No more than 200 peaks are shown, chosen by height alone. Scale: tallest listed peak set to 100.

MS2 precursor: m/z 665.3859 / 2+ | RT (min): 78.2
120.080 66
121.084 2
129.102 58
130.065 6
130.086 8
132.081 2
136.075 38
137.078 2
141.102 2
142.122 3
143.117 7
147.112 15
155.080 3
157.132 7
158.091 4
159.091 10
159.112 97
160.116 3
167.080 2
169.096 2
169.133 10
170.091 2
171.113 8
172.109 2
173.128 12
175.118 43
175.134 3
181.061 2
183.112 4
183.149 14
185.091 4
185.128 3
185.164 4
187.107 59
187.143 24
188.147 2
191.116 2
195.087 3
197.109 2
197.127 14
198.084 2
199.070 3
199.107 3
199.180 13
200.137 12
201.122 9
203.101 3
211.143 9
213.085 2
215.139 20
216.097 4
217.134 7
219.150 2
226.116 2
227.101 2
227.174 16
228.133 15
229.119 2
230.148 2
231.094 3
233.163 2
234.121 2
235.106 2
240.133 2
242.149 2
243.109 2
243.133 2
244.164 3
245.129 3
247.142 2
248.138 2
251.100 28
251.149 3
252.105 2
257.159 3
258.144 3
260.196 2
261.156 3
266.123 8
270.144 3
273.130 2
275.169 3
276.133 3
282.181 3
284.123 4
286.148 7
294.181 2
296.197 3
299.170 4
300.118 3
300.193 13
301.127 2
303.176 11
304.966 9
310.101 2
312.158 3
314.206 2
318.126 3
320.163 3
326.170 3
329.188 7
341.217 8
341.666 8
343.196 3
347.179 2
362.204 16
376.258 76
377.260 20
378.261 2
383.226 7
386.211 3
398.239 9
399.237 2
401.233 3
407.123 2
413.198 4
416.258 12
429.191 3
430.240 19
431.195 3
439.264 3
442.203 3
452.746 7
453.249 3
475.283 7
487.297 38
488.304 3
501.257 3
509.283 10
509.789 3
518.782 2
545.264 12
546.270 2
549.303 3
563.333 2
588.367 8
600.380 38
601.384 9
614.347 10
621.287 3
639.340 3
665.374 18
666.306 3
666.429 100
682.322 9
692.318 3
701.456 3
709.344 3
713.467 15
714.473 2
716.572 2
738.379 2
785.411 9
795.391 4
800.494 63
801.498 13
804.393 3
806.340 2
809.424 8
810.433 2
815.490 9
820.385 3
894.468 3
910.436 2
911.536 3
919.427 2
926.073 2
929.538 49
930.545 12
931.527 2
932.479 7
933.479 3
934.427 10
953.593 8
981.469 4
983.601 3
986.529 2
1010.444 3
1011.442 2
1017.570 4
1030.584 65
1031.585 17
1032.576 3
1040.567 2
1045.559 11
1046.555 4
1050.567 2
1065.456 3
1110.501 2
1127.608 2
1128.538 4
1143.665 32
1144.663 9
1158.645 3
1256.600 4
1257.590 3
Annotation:
- 175.118: y1+ +R
- 303.176: y2+ +Q
- 416.258: y3+ +L
- 487.297: y4+ +A
- 600.380: y5+ +L
- 713.467: y6+ +L
- 800.494: y7+ +S
- 929.538: y8+ +E
- 1030.584: y9+ +T
- 1143.665: y10+ +L
- 187.107: b2+ +SV
- 300.193: b3+ +L
- 401.233: b4+ +T
- 158.091: y1-NH3+
- 286.148: y2-NH3+
- 399.237: y3-NH3+
- 563.333: y10-H2O++
- 169.096: b2-H2O+
- 282.181: b3-H2O+
- 383.226: b4-H2O+
- 159.112: a2+
- 296.197: int(VLT-H2O)
- 300.118: int(TES-H2O)
- 314.206: int(VLT)
- 318.126: int(TES)
- 160.116: a2+ isotope
- 488.304: y4+ isotope
- 601.384: y5+ isotope
- 714.473: y6+ isotope
- 801.498: y7+ isotope
- 930.545: y8+ isotope
- 1031.585: y9+ isotope
- 1144.663: y10+ isotope
Sequence: SVLTESLLALQR - 0.99
Mods: none
Formula: C58H104N16O19
Matched intensity: 36%
Precursor neutral mass: 1328.757 Da
Likely interfering peptide: LKEREEFLIPIYHQVAVQFADLHDTPGR, 5+, precursor 665.15. Ions: y4+ 430.240, y5+ 545.264, y6+ 682.322, b6+ 785.411, y8+ 910.436, b7+ 932.479, y9+ 981.469, b8+ 1045.559, y10+ 1128.538, b9+ 1158.645, y11+ 1256.600

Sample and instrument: Source organism: Mus musculus. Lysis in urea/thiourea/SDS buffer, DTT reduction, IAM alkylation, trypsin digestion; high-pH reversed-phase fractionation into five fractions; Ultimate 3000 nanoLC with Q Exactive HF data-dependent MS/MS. The sample was digested using trypsin. Instrument: Q Exactive HF, HCD.